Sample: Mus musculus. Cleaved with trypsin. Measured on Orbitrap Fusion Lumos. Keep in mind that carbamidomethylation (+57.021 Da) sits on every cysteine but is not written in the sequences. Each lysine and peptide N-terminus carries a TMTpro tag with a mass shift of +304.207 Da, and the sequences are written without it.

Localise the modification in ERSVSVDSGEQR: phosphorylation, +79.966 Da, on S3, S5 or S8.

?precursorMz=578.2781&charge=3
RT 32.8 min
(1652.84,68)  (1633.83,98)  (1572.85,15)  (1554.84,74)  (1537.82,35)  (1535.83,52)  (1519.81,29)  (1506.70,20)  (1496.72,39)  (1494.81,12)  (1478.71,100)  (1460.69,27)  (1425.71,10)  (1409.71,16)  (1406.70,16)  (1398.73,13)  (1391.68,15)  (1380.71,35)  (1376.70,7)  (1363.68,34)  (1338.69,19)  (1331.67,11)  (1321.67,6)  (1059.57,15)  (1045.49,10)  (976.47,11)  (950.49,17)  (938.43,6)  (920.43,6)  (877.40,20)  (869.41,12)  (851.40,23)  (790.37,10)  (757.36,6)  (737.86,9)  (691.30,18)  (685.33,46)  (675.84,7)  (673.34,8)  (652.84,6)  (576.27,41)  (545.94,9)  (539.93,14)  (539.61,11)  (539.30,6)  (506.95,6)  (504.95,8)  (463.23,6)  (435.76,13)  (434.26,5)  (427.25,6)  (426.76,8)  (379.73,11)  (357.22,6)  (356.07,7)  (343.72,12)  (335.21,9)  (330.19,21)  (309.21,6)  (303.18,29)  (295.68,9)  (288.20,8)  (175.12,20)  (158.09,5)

Evidence: b3 at 757.36, y8 at 877.40 and y9 at 976.47. Fits S3. Does not fit S5. Ion evidence (y5 at 576.27, y6 at 691.30 and y8 at 877.40) fits S3, not S8. S3 bears the modification, and the peptide is ERS(+79.97)VSVDSGEQR.

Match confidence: confident
Peak annotations: 158.09 = y1-NH3; 175.12 = y1; 295.68 = b2^2+; 303.18 = y2; 330.19 = b3-H3PO4^2+; 379.73 = b4-H3PO4^2+; 434.26 = b1; 463.23 = b5-H2O^2+; 576.27 = y5; 691.30 = y6; 757.36 = b3; 790.37 = y7; 877.40 = y8; 976.47 = y9; 1045.49 = y10-H3PO4; 1059.57 = b7-H3PO4